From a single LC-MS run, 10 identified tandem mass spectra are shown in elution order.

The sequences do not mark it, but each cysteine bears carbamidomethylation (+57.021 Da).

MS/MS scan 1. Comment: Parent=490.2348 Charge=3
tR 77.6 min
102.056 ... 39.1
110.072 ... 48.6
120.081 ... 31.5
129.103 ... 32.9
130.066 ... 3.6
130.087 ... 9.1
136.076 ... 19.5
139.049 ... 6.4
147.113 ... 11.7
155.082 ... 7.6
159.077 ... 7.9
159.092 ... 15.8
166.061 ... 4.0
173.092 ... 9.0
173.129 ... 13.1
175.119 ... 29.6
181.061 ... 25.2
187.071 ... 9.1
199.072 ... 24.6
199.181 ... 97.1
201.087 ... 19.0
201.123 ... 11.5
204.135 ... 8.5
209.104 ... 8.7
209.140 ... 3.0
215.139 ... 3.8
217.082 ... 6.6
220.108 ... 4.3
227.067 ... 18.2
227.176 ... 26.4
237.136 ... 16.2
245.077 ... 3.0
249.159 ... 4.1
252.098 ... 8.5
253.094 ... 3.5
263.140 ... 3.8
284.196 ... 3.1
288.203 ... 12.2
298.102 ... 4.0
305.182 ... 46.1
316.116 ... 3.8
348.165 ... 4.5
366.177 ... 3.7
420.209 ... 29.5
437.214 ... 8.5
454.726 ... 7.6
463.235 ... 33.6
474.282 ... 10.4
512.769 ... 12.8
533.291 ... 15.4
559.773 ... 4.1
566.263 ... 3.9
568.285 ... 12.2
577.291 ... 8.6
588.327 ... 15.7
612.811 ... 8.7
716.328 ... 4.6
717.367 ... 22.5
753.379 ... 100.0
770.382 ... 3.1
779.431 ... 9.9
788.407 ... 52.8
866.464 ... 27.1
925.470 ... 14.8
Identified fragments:
mz,ion
175.119,y1
288.203,y2
474.282,y3
588.327,y4
717.367,y5
788.407,y6
925.470,y7
463.235,y7++
512.769,y8++
577.291,y9++
612.811,y10++
245.077,b2
316.116,b3
454.726,y7-NH3++
568.285,y9-H2O++
227.067,b2-H2O
298.102,b3-H2O
102.056,a1
217.082,a2
348.165,internal EVH-H2O
366.177,internal EVH
437.214,internal AEVH
110.072,immonium H
159.092,immonium W
Best candidate: EDAEVHAENWLR, 0.99

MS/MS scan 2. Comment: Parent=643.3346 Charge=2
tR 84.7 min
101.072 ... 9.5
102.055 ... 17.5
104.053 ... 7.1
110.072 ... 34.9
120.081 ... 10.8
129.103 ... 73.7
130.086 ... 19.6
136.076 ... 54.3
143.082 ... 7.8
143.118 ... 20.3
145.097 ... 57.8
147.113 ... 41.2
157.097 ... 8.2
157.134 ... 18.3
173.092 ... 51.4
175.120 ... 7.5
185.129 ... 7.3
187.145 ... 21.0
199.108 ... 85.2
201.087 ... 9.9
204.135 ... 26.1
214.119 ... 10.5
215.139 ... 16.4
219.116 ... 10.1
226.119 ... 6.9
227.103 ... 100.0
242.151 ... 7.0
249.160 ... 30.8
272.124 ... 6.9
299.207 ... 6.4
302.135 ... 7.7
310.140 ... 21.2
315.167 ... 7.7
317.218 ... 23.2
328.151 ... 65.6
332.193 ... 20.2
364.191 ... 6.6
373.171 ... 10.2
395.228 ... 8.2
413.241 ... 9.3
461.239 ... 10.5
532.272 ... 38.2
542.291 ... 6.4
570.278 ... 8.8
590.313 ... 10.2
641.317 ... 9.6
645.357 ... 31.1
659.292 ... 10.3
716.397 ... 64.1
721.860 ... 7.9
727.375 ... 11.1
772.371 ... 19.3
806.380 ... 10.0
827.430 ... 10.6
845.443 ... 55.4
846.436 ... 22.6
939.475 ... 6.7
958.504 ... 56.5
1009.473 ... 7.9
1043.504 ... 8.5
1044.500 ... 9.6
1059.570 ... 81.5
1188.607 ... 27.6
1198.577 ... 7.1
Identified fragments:
mz,ion
147.113,y1
332.193,y3
461.239,y4
532.272,y5
645.357,y6
716.397,y7
845.443,y8
1059.570,y10
1188.607,y11
227.103,b2
328.151,b3
570.278,b5
641.317,b6
129.103,y1-H2O
130.086,y1-NH3
315.167,y3-NH3
827.430,y8-H2O
310.140,b3-H2O
199.108,a2
157.134,internal AI-CO
173.092,internal EA-CO
185.129,internal AI
187.145,internal TL-CO
201.087,internal EA
215.139,internal TL
102.055,immonium E
Best candidate: PETLEAIAENAK, 0.99

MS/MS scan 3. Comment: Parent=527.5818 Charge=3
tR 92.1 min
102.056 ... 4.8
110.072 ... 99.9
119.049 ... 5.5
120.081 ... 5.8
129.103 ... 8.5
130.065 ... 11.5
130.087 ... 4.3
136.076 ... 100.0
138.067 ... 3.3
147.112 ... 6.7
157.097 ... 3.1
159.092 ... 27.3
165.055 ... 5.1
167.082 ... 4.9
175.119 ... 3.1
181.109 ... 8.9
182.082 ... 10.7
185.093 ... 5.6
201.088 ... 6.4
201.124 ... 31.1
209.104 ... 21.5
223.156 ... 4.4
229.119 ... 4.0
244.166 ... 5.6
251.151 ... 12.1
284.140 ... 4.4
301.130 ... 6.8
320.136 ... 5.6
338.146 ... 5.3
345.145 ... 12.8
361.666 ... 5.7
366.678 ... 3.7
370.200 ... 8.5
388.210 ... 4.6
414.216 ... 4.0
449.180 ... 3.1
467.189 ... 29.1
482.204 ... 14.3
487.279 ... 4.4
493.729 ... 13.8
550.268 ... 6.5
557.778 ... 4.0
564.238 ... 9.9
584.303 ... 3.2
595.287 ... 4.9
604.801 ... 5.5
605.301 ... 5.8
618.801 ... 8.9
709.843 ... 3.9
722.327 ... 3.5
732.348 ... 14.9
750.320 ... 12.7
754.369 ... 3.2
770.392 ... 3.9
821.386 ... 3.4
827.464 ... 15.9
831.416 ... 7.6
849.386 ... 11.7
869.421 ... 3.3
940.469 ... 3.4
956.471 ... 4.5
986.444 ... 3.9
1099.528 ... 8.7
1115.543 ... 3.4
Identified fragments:
mz,ion
182.082,y1
345.145,y2
482.204,y3
595.287,y4
732.348,y5
366.678,y5++
831.416,y6
557.778,y8++
209.104,b2
338.146,b3
467.189,b4
564.238,b5
750.320,b6
849.386,b7
986.444,b8
493.729,b8++
1099.528,b9
550.268,b9++
618.801,b10++
320.136,b3-H2O
449.180,b4-H2O
181.109,a2
722.327,a6
201.088,internal AE
223.156,internal HL-CO
251.151,internal HL
284.140,internal PW
301.130,internal HY
388.210,internal HLH
414.216,internal LHY
487.279,internal VHLH
102.056,immonium E
110.072,immonium H
136.076,immonium Y
159.092,immonium W
Best candidate: HAEEPWVHLHYY, 0.99

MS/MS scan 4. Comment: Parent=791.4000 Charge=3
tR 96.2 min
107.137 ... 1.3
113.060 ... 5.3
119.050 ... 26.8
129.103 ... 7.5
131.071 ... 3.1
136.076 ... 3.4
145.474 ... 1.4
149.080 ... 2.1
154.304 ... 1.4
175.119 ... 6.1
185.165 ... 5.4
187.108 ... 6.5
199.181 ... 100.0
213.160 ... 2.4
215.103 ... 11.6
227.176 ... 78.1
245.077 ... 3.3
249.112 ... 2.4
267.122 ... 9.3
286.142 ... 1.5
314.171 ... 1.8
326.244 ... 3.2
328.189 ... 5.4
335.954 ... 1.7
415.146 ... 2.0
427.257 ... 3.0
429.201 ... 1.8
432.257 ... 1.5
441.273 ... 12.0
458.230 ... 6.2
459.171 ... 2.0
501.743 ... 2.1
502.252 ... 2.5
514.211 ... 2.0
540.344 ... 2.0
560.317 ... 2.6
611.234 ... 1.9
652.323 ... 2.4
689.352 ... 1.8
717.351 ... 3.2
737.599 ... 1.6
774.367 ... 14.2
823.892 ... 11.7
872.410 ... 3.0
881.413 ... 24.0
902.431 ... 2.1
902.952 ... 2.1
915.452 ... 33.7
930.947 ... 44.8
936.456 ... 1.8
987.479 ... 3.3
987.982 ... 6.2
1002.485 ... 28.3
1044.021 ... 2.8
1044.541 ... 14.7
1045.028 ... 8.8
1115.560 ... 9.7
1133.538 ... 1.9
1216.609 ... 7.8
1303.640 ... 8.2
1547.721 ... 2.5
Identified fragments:
mz,ion
175.119,y1
432.257,y3
560.317,y4
689.352,y5
915.452,y7
458.230,y7++
1002.485,y8
501.743,y8++
1115.560,y9
1216.609,y10
1303.640,y11
652.323,y11++
1547.721,y13
774.367,y13++
823.892,y14++
881.413,y15++
930.947,y16++
987.479,y17++
1044.021,y18++
286.142,b2
872.410,y15-H2O++
314.171,internal VDV
326.244,internal LLV
328.189,internal LVD
427.257,internal LVDV
429.201,internal VDVD
441.273,internal LLVD
459.171,internal DVDE
987.982,y17++ iso1
Best candidate: (+42.01)-DKLLVDVDESTLSPEEQKER, 0.98

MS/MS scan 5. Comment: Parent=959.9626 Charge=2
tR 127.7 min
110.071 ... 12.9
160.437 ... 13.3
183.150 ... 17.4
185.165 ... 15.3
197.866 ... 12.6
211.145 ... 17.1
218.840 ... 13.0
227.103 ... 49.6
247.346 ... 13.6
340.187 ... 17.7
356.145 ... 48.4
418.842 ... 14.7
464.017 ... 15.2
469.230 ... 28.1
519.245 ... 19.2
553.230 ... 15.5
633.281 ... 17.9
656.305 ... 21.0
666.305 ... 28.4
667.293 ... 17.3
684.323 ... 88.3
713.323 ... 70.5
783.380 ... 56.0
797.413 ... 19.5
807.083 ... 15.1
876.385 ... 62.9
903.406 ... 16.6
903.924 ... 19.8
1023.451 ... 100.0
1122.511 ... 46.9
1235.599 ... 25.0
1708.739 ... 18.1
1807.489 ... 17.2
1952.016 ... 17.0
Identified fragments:
mz,ion
519.245,y5
656.305,y6
713.323,y7
876.385,y8
1023.451,y9
1122.511,y10
1235.599,y11
903.406,y16++
211.145,b2
340.187,b3
469.230,b4
684.323,b6
797.413,b7
666.305,b6-H2O
667.293,b6-NH3
183.150,a2
227.103,internal PE
356.145,internal PEE
110.071,immonium H
Best candidate: IPEESQLVFYGHQGSID, 0.99

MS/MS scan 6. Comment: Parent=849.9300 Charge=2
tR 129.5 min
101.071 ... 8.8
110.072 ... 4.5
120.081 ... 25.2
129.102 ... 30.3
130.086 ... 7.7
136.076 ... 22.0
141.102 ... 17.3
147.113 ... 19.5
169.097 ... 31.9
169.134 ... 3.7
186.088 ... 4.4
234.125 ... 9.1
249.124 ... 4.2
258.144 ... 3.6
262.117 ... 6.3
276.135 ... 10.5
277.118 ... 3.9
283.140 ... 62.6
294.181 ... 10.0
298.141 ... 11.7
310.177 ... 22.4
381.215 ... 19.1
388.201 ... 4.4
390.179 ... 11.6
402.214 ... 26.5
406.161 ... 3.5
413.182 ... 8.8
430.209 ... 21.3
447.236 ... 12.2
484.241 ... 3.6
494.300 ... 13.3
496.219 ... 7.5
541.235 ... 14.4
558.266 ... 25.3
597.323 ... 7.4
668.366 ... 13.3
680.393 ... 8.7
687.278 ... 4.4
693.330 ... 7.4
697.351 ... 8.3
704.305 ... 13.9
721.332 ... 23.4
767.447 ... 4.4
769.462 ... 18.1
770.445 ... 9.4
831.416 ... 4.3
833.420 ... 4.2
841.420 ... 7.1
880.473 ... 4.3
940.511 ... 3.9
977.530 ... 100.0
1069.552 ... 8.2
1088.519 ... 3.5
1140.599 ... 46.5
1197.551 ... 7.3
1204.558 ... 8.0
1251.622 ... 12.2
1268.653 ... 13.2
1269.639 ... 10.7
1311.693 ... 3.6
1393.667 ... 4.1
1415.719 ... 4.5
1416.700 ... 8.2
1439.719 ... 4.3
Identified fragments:
mz,ion
147.113,y1
310.177,y2
381.215,y3
494.300,y4
680.393,y6
880.473,y8
977.530,y9
1140.599,y10
1268.653,y11
1415.719,y12
169.097,b2
283.140,b3
430.209,b4
558.266,b5
721.332,b6
1204.558,b11
129.102,y1-H2O
130.086,y1-NH3
1251.622,y11-NH3
413.182,b4-NH3
541.235,b5-NH3
704.305,b6-NH3
141.102,a2
402.214,a4
186.088,internal AN
234.125,internal NF-CO
262.117,internal NF
276.135,internal FQ
298.141,internal PAE
390.179,internal NFQ
484.241,internal PAESV
597.323,internal PAESVL
101.071,immonium Q
120.081,immonium F
136.076,immonium Y
Best candidate: PANFQYPAESVLAYK as its M+1 isotope, 0.90

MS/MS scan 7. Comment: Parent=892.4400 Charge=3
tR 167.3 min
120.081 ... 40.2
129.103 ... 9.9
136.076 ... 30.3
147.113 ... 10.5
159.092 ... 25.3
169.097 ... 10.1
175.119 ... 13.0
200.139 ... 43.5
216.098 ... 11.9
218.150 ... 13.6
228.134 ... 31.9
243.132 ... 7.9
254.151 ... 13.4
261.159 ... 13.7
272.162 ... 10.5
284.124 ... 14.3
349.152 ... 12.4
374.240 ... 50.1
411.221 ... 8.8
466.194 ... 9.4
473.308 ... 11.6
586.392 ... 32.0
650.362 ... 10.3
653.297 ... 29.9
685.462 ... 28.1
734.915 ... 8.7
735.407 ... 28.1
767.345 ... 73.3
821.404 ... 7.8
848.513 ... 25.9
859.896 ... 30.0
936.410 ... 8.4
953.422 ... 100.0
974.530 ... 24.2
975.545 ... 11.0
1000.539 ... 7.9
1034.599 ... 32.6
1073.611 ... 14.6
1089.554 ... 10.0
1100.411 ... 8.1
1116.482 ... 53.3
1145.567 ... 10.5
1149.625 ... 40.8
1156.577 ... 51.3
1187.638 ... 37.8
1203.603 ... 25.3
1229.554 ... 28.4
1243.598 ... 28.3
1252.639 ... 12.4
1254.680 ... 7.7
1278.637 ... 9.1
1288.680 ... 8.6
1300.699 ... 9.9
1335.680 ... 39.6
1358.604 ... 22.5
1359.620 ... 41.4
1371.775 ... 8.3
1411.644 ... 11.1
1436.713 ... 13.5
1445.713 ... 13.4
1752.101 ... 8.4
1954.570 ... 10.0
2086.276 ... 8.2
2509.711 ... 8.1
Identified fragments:
mz,ion
147.113,y1
218.150,y2
374.240,y4
473.308,y5
586.392,y6
685.462,y7
848.513,y8
1034.599,y9
1149.625,y10
1335.680,y12
129.103,y1-H2O
200.139,y2-H2O
349.152,internal FSN
120.081,immonium F
136.076,immonium Y
159.092,immonium W
Best candidate: AFSVAVCRFSNTGEDWYVLVGVAK, 0.90
Another precursor seems to contribute: NIITHAPNLDNIELYWNSYNNR [z=3] - y1 175.119, b2 228.134, b6 650.362, y5 653.297, y6 767.345, y7 953.422, y8 1116.482, y10 1358.604

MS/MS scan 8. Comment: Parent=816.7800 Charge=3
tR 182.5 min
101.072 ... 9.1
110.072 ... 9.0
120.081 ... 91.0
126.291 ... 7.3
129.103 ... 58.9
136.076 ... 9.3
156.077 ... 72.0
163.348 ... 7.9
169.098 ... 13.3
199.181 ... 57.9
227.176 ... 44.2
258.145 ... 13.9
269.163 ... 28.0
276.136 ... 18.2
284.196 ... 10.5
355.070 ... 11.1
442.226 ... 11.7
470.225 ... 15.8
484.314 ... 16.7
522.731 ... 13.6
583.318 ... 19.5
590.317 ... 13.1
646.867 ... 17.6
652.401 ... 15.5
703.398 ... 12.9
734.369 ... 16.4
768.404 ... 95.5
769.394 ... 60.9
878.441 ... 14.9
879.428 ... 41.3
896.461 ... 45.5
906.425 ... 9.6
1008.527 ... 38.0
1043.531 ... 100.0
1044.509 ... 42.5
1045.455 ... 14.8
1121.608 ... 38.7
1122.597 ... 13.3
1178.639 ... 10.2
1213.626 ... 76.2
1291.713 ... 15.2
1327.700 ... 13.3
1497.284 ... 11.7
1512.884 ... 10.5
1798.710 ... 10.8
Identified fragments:
mz,ion
156.077,y1
269.163,y2
583.318,y5
768.404,y7
896.461,y8
1043.531,y9
1213.626,y11
227.176,b2
484.314,b4
652.401,b6
1008.527,b10
1121.608,b11
1291.713,b13
878.441,y8-H2O
879.428,y8-NH3
199.181,a2
169.098,internal PA
258.145,internal KE
276.136,internal FQ
284.196,internal GLL
470.225,internal PDSGL
101.072,immonium Q
110.072,immonium H
120.081,immonium F
Best candidate: LIKEPAPDSGLLGLFQGQNSLLH as its M+1 isotope, 0.90

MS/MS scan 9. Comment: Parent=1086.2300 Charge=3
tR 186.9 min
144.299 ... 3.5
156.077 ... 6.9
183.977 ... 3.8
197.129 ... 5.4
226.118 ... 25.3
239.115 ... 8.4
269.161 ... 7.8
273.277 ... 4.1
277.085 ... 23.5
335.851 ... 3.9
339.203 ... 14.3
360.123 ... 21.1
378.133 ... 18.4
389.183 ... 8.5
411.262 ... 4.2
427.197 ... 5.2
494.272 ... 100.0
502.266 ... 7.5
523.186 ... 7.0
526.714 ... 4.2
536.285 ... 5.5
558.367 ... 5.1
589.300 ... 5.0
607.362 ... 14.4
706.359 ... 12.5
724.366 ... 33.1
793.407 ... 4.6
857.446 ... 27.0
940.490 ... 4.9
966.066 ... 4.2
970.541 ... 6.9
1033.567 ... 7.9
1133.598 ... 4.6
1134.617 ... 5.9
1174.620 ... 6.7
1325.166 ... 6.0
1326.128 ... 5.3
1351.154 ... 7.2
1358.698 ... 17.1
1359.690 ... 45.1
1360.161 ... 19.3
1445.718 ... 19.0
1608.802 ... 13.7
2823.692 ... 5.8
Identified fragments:
mz,ion
156.077,y1
269.161,y2
494.272,y4
607.362,y5
857.446,y7
970.541,y8
1133.598,y9
1358.698,y11
1445.718,y12
1608.802,y13
239.115,b2
427.197,b4
724.366,b7
1033.567,b10
1134.617,b11
1325.166,b25++
706.359,b7-H2O
940.490,b19-H2O++
197.129,internal PV
226.118,internal PQ
339.203,internal IPQ
389.183,internal PQY
411.262,internal PVLT
502.266,internal PQYI
589.300,internal PQYIS
1359.690,y11 iso1
Best candidate: THSTPSIPVLTAGQSGLYSPQYISYIPQIH as its M+1 isotope, 0.90

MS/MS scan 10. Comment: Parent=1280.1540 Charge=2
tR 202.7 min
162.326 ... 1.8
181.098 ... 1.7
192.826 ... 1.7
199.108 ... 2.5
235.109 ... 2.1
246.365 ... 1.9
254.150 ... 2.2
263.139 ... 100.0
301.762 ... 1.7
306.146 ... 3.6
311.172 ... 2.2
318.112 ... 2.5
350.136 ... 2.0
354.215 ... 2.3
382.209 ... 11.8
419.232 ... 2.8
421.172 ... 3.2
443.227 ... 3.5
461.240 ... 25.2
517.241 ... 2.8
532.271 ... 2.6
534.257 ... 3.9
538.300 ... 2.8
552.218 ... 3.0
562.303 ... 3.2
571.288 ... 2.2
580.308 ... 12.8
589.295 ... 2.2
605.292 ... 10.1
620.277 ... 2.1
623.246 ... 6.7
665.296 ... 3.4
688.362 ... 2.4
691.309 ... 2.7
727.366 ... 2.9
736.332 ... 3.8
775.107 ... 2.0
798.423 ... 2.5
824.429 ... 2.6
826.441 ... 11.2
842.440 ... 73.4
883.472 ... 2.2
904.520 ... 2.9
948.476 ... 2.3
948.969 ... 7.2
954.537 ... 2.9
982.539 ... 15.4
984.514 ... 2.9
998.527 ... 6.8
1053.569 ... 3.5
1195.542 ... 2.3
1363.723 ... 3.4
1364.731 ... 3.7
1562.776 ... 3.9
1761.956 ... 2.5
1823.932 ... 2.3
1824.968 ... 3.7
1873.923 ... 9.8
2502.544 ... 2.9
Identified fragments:
mz,ion
263.139,y2
461.240,y4
532.271,y5
589.295,y6
688.362,y7
842.440,y9
998.527,y11
1364.731,y15
318.112,b3
552.218,b5
665.296,b6
736.332,b7
1195.542,b12
443.227,y4-H2O
571.288,y6-H2O
727.366,y8-H2O
824.429,y9-H2O
181.098,internal PT-H2O
199.108,internal PT
235.109,internal AY
254.150,internal GVP
306.146,internal AYA
311.172,internal GVPG
350.136,internal DAY
382.209,internal PGVGA
421.172,internal DAYA
517.241,internal PYAGAG
Best candidate: MDAYALAPYAGAGPLVGVPGVGAPTPF, 0.90

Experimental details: The biological source of the sample is Homo sapiens. The sample: material: cell line. The spectra were recorded with HCD fragmentation.